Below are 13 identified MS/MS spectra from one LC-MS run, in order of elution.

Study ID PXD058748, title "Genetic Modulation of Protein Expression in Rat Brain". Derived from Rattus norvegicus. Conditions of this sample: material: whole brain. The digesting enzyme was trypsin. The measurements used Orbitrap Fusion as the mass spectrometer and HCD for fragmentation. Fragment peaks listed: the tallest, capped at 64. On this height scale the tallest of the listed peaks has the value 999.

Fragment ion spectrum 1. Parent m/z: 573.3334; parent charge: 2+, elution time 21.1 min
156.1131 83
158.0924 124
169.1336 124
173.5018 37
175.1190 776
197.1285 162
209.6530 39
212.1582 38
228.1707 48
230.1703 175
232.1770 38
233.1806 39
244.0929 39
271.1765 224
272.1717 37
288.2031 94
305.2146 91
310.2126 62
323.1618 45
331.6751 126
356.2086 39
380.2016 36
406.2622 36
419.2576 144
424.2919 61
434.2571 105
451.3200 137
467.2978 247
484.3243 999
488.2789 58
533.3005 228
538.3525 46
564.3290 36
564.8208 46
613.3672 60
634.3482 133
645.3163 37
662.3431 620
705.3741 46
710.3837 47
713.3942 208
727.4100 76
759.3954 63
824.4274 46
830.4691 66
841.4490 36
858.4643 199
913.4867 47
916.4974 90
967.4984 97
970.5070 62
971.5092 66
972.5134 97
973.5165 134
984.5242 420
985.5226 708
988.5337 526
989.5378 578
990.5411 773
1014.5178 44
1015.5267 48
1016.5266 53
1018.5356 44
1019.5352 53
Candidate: [TMTpro]-NNEPVLR
Estimated confidence: high, 99%
Elemental formula: C43[13C]7H85N13[15N]2O15 | Mass error: -0.2 ppm | Species: Rattus norvegicus | Observed mass: 1144.652 Da | Order taken from the database: none
Explained peaks: y1 (175.12), y2 (288.20), y4 (484.32), y5 (613.37), y6 (727.41), b1 (419.26), b2 (533.30), b3 (662.34), b4 (759.40), b5 (858.46), y1-NH3 (158.09), y2-NH3 (271.18), y4-NH3 (467.30), y6-NH3 (710.38), b3-NH3 (645.32), a3 (634.35), a5 (830.47), precursor-H2O 2+ (564.33), precursor-NH3 2+ (564.82), internal-PV-CO (169.13), internal-PV (197.13), internal-NE (244.09), internal-PVL (310.21), cleaved tag (305.21)

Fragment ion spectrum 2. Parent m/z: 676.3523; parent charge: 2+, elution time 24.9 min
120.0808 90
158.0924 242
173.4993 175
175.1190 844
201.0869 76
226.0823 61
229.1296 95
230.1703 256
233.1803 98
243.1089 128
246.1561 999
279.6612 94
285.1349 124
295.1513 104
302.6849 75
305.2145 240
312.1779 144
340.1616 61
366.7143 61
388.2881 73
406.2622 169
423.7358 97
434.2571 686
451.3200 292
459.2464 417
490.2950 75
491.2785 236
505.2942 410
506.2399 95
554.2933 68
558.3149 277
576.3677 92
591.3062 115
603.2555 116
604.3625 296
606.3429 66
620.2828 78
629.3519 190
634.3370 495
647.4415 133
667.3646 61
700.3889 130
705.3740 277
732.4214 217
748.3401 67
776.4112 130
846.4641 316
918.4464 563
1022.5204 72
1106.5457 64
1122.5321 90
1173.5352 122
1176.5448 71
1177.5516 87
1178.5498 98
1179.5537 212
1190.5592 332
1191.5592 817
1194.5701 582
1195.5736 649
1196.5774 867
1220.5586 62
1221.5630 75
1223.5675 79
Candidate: [TMTpro]-EGLQNMEAR
Estimated confidence: high, 99%
Elemental formula: C49[13C]7H95N15[15N]2O19S | Mass error: +1.0 ppm | Species: Rattus norvegicus | Observed mass: 1350.690 Da | Order taken from the database: M6-E7
Explained peaks: y1 (175.12), y2 (246.16), y4 (506.24), y5 (620.28), y6 (748.34), y8 (918.45), b1 (434.26), b2 (491.28), b3 (604.36), b4 (732.42), b5 (846.46), b7 (1106.55), y1-NH3 (158.09), y2-NH3 (229.13), y5-NH3 (603.26), a1 (406.26), a3 (576.37), cleaved tag (305.21)

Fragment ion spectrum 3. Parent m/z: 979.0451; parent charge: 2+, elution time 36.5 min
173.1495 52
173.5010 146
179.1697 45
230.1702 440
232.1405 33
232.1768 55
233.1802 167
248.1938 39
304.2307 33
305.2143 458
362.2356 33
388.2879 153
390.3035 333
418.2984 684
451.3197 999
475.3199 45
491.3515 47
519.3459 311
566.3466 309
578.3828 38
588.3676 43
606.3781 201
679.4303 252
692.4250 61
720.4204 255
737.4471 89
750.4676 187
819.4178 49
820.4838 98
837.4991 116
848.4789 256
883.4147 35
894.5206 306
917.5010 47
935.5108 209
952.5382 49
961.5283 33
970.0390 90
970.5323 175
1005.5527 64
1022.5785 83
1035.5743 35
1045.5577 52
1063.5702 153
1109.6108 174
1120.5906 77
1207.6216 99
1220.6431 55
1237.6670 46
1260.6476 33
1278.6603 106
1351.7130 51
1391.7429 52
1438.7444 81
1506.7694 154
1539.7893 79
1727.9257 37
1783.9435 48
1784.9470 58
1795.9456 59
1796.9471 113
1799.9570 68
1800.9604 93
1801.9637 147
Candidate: [TMTpro]-LTSNQSQGSALDK[TMTpro]
Estimated confidence: high, 99%
Elemental formula: C70[13C]14H143N19[15N]4O29 | Mass error: -0.9 ppm | Species: Rattus norvegicus | Observed mass: 1956.076 Da | Order taken from the database: none
Explained peaks: y1 (451.32), y2 (566.35), y3 (679.43), y4 (750.47), y5 (837.50), y6 (894.52), y7 (1022.58), y8 (1109.61), y9 (1237.67), y10 (1351.71), y11 (1438.74), y12 (1539.79), b1 (418.30), b2 (519.35), b3 (606.38), b4 (720.42), b5 (848.48), b6 (935.51), b7 (1063.57), b8 (1120.59), b9 (1207.62), b10 (1278.66), b11 (1391.74), b12 (1506.77), y7-NH3 (1005.55), y9-NH3 (1220.64), b3-H2O (588.37), b6-H2O (917.50), b7-H2O (1045.56), b10-H2O (1260.65), a1 (390.30), a2 (491.35), a3 (578.38), a4 (692.43), a5 (820.48), a7 (1035.57), precursor-H2O 2+ (970.04), precursor-NH3 2+ (970.53), cleaved tag (305.21)

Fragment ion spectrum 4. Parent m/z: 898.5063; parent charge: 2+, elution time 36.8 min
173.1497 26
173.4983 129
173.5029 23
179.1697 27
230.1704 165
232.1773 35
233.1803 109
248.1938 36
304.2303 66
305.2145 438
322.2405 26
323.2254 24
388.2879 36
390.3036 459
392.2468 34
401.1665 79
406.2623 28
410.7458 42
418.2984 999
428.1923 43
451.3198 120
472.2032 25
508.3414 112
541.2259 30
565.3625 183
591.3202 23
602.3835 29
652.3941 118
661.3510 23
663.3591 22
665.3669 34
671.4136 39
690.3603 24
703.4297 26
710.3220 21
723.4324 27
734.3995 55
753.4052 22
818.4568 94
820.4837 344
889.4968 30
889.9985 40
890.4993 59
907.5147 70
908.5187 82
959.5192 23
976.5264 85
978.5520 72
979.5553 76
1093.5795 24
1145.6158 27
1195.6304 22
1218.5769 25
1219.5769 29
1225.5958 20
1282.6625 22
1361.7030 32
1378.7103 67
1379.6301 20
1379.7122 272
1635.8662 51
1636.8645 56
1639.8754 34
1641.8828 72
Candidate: [TMTpro]-LPSTDASPASGGK[TMTpro]
Estimated confidence: high, 99%
Elemental formula: C65[13C]14H132N16[15N]4O26 | Mass error: +0.4 ppm | Observed mass: 1794.998 Da | Order taken from the database: P2-S3
Explained peaks: y1 (451.32), y2 (508.34), y3 (565.36), y4 (652.39), y5 (723.43), y6 (820.48), y6 2+ (410.75), y7 (907.51), y8 (978.55), y9 (1093.58), y12 (1378.71), b1 (418.30), b3 (602.38), b4 (703.43), b5 (818.46), b6 (889.50), b7 (976.53), a1 (390.30), precursor-NH3 2+ (890.00), internal-PSTD (401.17), internal-PSTDA (472.20), cleaved tag (305.21), precursor-NH3 2+ isotope (890.50), y8 isotope (979.56)

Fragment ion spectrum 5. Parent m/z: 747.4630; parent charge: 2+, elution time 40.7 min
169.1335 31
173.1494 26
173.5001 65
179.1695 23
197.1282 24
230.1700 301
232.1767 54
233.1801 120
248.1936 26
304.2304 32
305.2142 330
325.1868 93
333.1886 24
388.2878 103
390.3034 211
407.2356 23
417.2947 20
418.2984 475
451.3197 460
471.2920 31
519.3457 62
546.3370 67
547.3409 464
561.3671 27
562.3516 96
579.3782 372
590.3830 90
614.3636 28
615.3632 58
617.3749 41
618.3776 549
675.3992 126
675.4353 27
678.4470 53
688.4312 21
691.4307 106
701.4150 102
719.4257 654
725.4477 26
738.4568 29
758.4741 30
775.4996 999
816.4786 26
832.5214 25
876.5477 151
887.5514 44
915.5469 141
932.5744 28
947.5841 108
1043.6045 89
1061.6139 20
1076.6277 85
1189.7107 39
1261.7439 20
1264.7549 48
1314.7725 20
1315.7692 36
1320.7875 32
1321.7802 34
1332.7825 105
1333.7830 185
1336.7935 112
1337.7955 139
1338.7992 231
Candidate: [TMTpro]-LEATPVQK[TMTpro]
Estimated confidence: high, 99%
Elemental formula: C55[13C]14H118N12[15N]4O19 | Mass error: +0.3 ppm | Species: Rattus norvegicus | Observed mass: 1492.911 Da | Order taken from the database: none
Explained peaks: y1 (451.32), y2 (579.38), y3 (678.45), y4 (775.50), y5 (876.55), y6 (947.58), y7 (1076.63), b1 (418.30), b2 (547.34), b3 (618.38), b4 (719.43), b5 (816.48), b6 (915.55), b7 (1043.60), y2-H2O (561.37), y2-NH3 (562.35), y4-NH3 (758.47), b4-H2O (701.42), a1 (390.30), a2 (519.35), a3 (590.38), a4 (691.43), a6 (887.55), precursor-H2O 2+ (738.46), internal-PV-CO (169.13), internal-PV (197.13), internal-PVQ (325.19), cleaved tag (305.21)

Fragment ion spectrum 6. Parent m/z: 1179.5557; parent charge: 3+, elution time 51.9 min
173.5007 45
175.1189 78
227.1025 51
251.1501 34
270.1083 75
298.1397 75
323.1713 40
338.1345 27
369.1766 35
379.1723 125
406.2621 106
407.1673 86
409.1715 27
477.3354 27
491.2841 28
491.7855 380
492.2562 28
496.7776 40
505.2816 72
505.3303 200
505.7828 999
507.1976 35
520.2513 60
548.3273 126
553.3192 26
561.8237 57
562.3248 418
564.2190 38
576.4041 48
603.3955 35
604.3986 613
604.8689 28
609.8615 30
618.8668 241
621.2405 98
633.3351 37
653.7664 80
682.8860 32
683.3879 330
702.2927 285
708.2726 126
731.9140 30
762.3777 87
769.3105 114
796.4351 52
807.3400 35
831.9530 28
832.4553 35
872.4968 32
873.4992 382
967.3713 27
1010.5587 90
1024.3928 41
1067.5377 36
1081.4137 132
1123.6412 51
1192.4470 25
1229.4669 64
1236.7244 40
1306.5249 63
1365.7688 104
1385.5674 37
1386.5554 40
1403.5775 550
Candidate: [TMTpro]-TVVPGDHLLEPEAAGGGGGDPPQGGC[Carbamidomethyl]VSGGGC[Carbamidomethyl]DR
Estimated confidence: high, 99%
Elemental formula: C139[13C]7H231N43[15N]2O53S2 | Mass error: +2.0 ppm | Species: Rattus norvegicus | Observed mass: 3535.645 Da | Order taken from the database: P4-D6, A14-D20, P22-Q23, G31-D33
Explained peaks: y1 (175.12), y4 (507.20), y5 (564.22), y6 (621.24), y7 (708.27), y8 (807.34), y9 (967.37), y10 (1024.39), y11 (1081.41), y13 (1306.52), y13 2+ (653.77), y14 (1403.58), y14 2+ (702.29), b1 (406.26), b2 (505.33), b3 (604.40), b6 (873.50), b7 (1010.56), b7 2+ (505.78), b8 (1123.64), b8 2+ (562.32), b9 (1236.72), b9 2+ (618.87), b10 (1365.77), b10 2+ (683.39), b11 2+ (731.91), b12 2+ (796.44), b13 2+ (831.95), b20 2+ (1067.54), y12-NH3 (1192.45), y14-H2O (1385.57), y14-NH3 (1386.56), b7-H2O 2+ (496.78), b8-H2O 2+ (553.32), b9-H2O 2+ (609.86), a2 (477.34), a3 (576.40), internal-EP (227.10), internal-HL (251.15), internal-PGD (270.11), internal-PEA (298.14), internal-PPQ (323.17), internal-VPGD (369.18), internal-PGDH (407.17), internal-PGDHL (520.25), internal-PGDHLL (633.34), b13 2+ isotope (832.46)

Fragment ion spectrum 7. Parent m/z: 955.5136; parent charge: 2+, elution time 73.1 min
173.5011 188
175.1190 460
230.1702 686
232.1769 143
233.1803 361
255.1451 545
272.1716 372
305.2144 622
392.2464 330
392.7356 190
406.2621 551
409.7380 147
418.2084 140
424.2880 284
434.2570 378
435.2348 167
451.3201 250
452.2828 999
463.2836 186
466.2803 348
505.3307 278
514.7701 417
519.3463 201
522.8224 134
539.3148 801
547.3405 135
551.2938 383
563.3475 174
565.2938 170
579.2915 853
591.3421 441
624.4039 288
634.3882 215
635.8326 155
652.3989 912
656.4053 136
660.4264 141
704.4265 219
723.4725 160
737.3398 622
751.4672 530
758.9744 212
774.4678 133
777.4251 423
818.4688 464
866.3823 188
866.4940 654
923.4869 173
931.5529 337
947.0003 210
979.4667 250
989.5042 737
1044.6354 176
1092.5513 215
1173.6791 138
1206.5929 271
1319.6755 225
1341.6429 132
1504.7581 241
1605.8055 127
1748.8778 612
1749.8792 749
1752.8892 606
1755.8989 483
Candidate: [TMTpro]-TGQLNLIEAAC[Carbamidomethyl]YPR
Estimated confidence: high, 99%
Elemental formula: C77[13C]7H137N21[15N]2O25S | Mass error: +3.9 ppm | Observed mass: 1909.013 Da | Order taken from the database: A9-C11
Explained peaks: y1 (175.12), y2 (272.17), y3 (435.23), y6 (737.34), y7 (866.38), y8 (979.47), y9 (1092.55), y10 (1206.59), y11 (1319.68), y13 (1504.76), b1 (406.26), b2 (463.28), b3 (591.34), b4 (704.43), b5 (818.47), b6 (931.55), b7 (1044.64), b8 (1173.68), y2-NH3 (255.15), y3-NH3 (418.21), a3 (563.35), precursor-NH3 2+ (947.00), cleaved tag (305.21)

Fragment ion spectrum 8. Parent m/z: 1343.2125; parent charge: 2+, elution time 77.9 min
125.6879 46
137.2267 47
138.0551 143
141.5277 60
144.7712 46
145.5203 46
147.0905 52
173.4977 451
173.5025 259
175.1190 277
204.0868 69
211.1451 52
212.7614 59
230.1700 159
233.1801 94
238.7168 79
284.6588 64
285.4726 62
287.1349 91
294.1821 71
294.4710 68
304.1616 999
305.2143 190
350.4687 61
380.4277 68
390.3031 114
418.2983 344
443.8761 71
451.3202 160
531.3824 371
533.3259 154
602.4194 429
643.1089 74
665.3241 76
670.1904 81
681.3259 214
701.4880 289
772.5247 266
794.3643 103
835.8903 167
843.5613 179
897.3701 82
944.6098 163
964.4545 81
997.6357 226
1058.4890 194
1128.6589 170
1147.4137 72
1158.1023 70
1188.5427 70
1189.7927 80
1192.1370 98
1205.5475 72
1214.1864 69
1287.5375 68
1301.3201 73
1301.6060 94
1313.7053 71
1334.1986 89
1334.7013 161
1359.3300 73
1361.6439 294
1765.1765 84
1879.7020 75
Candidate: [TMTpro]-LLAVAATAPPDAPNREEVFDER
Estimated confidence: high, 99%
Elemental formula: C112[13C]7H190N30[15N]2O38 | Mass error: +0.4 ppm | Species: Rattus norvegicus | Observed mass: 2684.410 Da | Order taken from the database: P9-D11, A12-E16, V18-D20
Explained peaks: y1 (175.12), y2 (304.16), y5 (665.32), y6 (794.36), y11 (1361.64), y11 2+ (681.33), y14 2+ (835.89), b1 (418.30), b2 (531.38), b3 (602.42), b4 (701.49), b5 (772.52), b6 (843.56), b7 (944.61), y2-NH3 (287.13), b8-H2O (997.64), a1 (390.30), precursor-H2O 2+ (1334.20), precursor-NH3 2+ (1334.70), cleaved tag (305.21)

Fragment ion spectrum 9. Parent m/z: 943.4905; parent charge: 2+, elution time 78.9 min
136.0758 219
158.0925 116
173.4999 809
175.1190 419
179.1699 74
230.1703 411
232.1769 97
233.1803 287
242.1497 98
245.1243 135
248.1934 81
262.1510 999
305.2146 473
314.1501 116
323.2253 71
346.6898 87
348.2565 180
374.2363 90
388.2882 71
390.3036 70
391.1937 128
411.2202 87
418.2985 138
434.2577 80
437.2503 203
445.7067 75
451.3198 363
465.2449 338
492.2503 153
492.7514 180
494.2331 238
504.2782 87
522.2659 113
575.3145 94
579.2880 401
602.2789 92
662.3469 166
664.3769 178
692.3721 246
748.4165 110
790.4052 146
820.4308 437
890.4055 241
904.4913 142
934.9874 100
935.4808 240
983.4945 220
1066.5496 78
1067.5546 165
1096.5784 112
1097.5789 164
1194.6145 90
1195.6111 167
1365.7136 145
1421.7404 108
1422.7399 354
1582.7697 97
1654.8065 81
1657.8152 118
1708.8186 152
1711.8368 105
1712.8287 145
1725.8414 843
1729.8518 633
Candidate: [TMTpro]-C[Carbamidomethyl]GGIQYLQSAIESR
Estimated confidence: high, 99%
Elemental formula: C74[13C]7H133N21[15N]2O26S | Mass error: -1.3 ppm | Observed mass: 1884.966 Da | Order taken from the database: none
Explained peaks: y1 (175.12), y2 (262.15), y3 (391.19), y4 (504.28), y5 (575.31), y6 (662.35), y7 (790.41), y9 (1066.55), y10 (1194.61), y13 (1421.74), b1 (465.24), b2 (522.27), b3 (579.29), b4 (692.37), b5 (820.43), b6 (983.49), b7 (1096.58), y1-NH3 (158.09), y2-NH3 (245.12), a1 (437.25), a4 (664.38), precursor-NH3 2+ (934.99), Imm-Y (136.08), cleaved tag (305.21)

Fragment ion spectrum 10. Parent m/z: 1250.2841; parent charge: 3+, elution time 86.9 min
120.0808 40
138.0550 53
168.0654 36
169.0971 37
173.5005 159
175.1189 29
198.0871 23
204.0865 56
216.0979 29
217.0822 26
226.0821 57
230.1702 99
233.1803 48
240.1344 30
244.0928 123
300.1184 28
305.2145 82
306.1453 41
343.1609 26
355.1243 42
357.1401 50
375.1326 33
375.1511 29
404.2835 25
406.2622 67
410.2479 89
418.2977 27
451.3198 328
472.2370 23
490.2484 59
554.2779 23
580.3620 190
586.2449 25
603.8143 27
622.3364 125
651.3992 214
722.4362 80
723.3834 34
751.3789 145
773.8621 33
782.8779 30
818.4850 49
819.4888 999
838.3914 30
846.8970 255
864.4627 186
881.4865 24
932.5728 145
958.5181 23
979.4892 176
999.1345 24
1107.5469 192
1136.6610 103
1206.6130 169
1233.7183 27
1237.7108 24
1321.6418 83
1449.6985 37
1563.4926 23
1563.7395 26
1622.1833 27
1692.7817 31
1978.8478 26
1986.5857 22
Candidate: [TMTpro]-TTDELDQVDQNEMVSASESQTGFLPAAEK[TMTpro]
Estimated confidence: high, 99%
Elemental formula: C146[13C]14H256N36[15N]4O60S | Mass error: +0.6 ppm | Species: Rattus norvegicus | Observed mass: 3747.830 Da | Order taken from the database: T2-D3, M13-Q20, G22-F23
Explained peaks: y1 (451.32), y2 (580.36), y3 (651.40), y4 (722.44), y5 (819.49), y5 2+ (410.25), y6 (932.57), y8 (1136.66), y9 (1237.71), b1 (406.26), b3 (622.34), b4 (751.38), b5 (864.46), b6 (979.49), b7 (1107.55), b8 (1206.61), b9 (1321.64), b10 (1449.70), b11 (1563.74), b12 (1692.78), a4 (723.38), internal-PA (169.10), internal-SQ-H2O (198.09), internal-SQ (216.10), internal-TD (217.08), internal-PAA (240.13), internal-DQ (244.09), internal-TGF (306.15), internal-DQV (343.16), internal-NEM (375.13), internal-SASE (375.15), Imm-F (120.08), cleaved tag (305.21)

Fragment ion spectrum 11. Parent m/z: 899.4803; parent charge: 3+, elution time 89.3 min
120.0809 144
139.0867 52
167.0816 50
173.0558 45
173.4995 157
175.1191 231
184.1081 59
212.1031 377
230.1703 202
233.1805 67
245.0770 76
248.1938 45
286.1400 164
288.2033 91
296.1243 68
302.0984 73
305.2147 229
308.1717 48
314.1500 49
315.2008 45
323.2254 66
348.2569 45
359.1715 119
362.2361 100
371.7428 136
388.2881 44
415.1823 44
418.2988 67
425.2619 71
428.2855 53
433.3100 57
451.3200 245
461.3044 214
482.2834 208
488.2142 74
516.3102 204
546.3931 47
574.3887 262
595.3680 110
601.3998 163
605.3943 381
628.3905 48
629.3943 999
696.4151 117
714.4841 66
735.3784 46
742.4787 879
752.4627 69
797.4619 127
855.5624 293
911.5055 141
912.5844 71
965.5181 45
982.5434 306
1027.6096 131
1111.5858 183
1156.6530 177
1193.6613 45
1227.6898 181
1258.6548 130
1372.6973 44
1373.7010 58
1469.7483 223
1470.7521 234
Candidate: [TMTpro]-PGGLLLGDEAPNFEANTTIGHIR
Estimated confidence: high, 99%
Elemental formula: C113[13C]7H191N31[15N]2O37 | Mass error: -2.4 ppm | Species: Rattus norvegicus | Observed mass: 2695.419 Da | Order taken from the database: P1-G3
Explained peaks: y1 (175.12), y2 (288.20), y3 (425.26), y4 (482.28), y5 (595.37), y6 (696.42), y7 (797.46), y8 (911.51), y9 (982.54), y10 (1111.59), y11 (1258.65), y12 (1372.70), y13 (1469.75), y13 2+ (735.38), b3 (516.31), b4 (629.39), b5 (742.48), b6 (855.56), b7 (912.58), b8 (1027.61), b9 (1156.65), b10 (1227.69), y9-NH3 (965.52), a4 (601.40), a5 (714.48), internal-GD (173.06), internal-PN-CO (184.11), internal-PN (212.10), internal-DE (245.08), internal-LGD (286.14), internal-GDE (302.10), internal-IGH (308.17), internal-PNF (359.17), internal-LGDE (415.18), internal-PNFE (488.21), Imm-F (120.08), cleaved tag (305.21), y12 isotope (1373.70), y13 isotope (1470.75)

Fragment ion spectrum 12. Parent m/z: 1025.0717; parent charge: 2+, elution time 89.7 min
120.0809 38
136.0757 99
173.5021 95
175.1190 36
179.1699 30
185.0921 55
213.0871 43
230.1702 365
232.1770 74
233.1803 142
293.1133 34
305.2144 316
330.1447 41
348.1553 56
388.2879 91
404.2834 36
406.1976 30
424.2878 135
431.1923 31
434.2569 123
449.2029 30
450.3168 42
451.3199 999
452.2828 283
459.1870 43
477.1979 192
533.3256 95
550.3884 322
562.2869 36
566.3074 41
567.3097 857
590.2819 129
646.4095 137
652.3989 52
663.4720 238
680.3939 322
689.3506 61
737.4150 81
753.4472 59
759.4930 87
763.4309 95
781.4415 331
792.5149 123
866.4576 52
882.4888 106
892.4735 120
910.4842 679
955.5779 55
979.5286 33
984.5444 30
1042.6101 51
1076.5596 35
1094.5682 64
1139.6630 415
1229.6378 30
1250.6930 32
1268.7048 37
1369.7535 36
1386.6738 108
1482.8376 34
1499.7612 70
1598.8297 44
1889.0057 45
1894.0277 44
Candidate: [TMTpro]-FDLTEPSYELVK[TMTpro]
Estimated confidence: high, 99%
Elemental formula: C83[13C]14H151N15[15N]4O28 | Mass error: -1.9 ppm | Species: Rattus norvegicus | Observed mass: 2048.129 Da | Order taken from the database: none
Explained peaks: y1 (451.32), y2 (550.39), y3 (663.47), y4 (792.51), y5 (955.58), y6 (1042.61), y7 (1139.66), y8 (1268.70), y9 (1369.75), y10 (1482.84), b1 (452.28), b2 (567.31), b3 (680.39), b4 (781.44), b5 (910.48), b7 (1094.57), b9 (1386.67), b10 (1499.76), b11 (1598.83), y8-H2O (1250.69), b4-H2O (763.43), b5-H2O (892.47), b7-H2O (1076.56), a1 (424.29), a3 (652.40), a4 (753.45), a5 (882.49), internal-PS (185.09), internal-YE (293.11), internal-PSY-H2O (330.14), internal-PSY (348.16), internal-YEL (406.20), internal-EPSY (477.20), internal-PSYEL (590.28), internal-PSYELV (689.35), Imm-F (120.08), Imm-Y (136.08), cleaved tag (305.21)

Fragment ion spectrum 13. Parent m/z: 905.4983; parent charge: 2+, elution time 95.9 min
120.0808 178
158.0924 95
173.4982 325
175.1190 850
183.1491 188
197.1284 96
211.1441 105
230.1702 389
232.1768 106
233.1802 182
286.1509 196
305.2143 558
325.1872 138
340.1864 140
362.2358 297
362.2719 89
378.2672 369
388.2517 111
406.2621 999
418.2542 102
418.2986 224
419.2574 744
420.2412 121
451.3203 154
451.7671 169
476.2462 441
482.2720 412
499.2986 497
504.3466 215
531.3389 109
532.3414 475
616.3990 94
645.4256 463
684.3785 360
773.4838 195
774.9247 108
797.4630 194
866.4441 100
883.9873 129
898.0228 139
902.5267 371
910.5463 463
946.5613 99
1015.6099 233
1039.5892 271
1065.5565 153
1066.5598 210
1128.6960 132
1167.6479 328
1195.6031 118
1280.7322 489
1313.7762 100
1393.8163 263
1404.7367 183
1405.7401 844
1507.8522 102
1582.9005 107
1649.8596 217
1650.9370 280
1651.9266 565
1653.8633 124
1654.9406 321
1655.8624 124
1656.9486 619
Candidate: [TMTpro]-TPIESLFIEATER
Estimated confidence: fairly high, 90%
Elemental formula: C75[13C]7H133N17[15N]2O26 | Mass error: -1.3 ppm | Species: Rattus norvegicus | Observed mass: 1808.982 Da | Order taken from the database: P2-I3, S5-E9, A10-E12
Explained peaks: y1 (175.12), y4 (476.25), y9 (1065.56), y12 (1404.74), b1 (406.26), b3 (616.40), y1-NH3 (158.09), y2-H2O (286.15), a1 (378.27), internal-PIE (340.19), Imm-F (120.08), cleaved tag (305.21)